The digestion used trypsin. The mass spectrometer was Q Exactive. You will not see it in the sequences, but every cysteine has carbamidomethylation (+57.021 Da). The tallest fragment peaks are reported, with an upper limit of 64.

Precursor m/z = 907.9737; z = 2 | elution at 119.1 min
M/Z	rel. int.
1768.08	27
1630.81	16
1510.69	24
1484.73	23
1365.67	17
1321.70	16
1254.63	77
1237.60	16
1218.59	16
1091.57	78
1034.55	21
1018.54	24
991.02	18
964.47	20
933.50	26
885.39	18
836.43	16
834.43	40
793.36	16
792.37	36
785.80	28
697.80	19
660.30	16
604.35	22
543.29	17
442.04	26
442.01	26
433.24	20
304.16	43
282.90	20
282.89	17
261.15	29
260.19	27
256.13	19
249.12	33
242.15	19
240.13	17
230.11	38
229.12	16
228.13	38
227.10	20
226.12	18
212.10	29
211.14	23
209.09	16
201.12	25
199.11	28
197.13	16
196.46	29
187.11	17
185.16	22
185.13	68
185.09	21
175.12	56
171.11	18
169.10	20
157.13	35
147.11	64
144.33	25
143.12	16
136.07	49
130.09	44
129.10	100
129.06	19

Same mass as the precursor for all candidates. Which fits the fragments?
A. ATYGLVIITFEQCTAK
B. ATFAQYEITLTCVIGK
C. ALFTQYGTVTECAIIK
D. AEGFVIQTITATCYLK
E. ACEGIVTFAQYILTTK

Option: C; peptide: ALFTQYGTVTECAIIK.

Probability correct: 99%
Ion assignments: y1-H2O+ 129.10, y10+ 1091.57, y11+ 1254.63, b2+ 185.13, y1+ 147.11, Imm-Y 136.07, y1-NH3+ 130.09, y7+ 834.43, a2+ 157.13, y2+ 260.19, y8+ 933.50, y5+ 604.35, y9+ 1034.55, b4+ 433.24, b9-NH3+ 964.47, b5-H2O+ 543.29, y12-NH3+ 1365.67, y11-NH3+ 1237.60, y14+ 1630.81